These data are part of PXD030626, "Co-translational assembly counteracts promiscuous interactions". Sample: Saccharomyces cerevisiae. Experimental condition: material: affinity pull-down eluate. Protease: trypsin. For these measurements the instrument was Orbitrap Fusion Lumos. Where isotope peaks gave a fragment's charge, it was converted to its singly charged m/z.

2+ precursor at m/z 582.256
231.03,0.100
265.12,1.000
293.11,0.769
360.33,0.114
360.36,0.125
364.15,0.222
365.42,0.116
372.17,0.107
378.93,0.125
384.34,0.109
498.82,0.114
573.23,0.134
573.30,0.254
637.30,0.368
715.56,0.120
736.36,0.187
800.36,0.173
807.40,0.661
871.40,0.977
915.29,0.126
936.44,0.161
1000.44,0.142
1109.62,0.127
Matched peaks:
637.30  y(5)
800.36  y(6)
871.40  y(7)
1000.44  y(8)
293.11  b(2)
364.15  b(3)
573.30  y(5)-CH4SO
736.36  y(6)-CH4SO
807.40  y(7)-CH4SO
936.44  y(8)-CH4SO
265.12  a(2)
Leading candidate: YEAYSQQM[Oxidation]K
Est. probability: 99%
PTMs: oxidation on M8; Share of listed intensity explained: 78%; Backbone bonds with an ion: 4 of 8